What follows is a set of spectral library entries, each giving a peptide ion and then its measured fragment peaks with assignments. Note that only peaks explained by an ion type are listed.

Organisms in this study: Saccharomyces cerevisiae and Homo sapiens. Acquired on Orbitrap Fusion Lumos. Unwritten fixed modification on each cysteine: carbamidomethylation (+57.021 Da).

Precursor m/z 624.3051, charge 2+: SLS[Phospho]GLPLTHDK
173.128 23 [a2]
201.123 11 [b2]
262.139 5 [y2]
270.145 7 [b3-H3PO4]
327.166 17 [b4-H3PO4]
338.111 4 [internal LS[Phospho]G]
355.695 8 [y6++]
399.198 6 [y3]
440.251 24 [b5-H3PO4]
449.251 3 [internal PLTH]
475.259 20 [y9-H3PO4++]
500.246 10 [y4]
531.803 4 [y10-H3PO4++]
564.279 5 [internal PLTHD]
575.318 31 [prec-H3PO4++]
613.331 4 [y5]
692.371 7 [y6-H2O]
710.383 100 [y6]
823.468 5 [y7]
880.488 16 [y8]
949.509 9 [y9-H3PO4]
1047.487 8 [y9]
Reliability: very high, 99%

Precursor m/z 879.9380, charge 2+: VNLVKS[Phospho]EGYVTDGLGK
204.134 30 [y2]
214.119 56 [b2]
327.203 78 [b3]
374.239 30 [y4]
426.272 30 [b4]
489.268 24 [y5]
590.314 45 [y6]
830.950 100 [prec-H3PO4++]
1038.517 17 [y10]
1107.532 42 [y11-H3PO4]
1205.511 15 [y11]
1235.623 33 [y12-H3PO4]
1334.687 15 [y13-H3PO4]
Reliability: very high, 99%

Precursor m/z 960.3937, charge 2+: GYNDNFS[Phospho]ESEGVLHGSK
193.096 26 [a2]
291.166 54 [y3]
428.224 77 [y4]
541.306 52 [y5]
564.204 20 [b5]
629.805 17 [y12-H3PO4++]
697.397 44 [y7]
826.438 35 [y8]
911.407 100 [prec-H3PO4++]
913.473 48 [y9]
1042.509 34 [y10]
1111.538 41 [y11-H3PO4]
1258.606 58 [y12-H3PO4]
1372.638 31 [y13-H3PO4]
Reliability: very high, 99%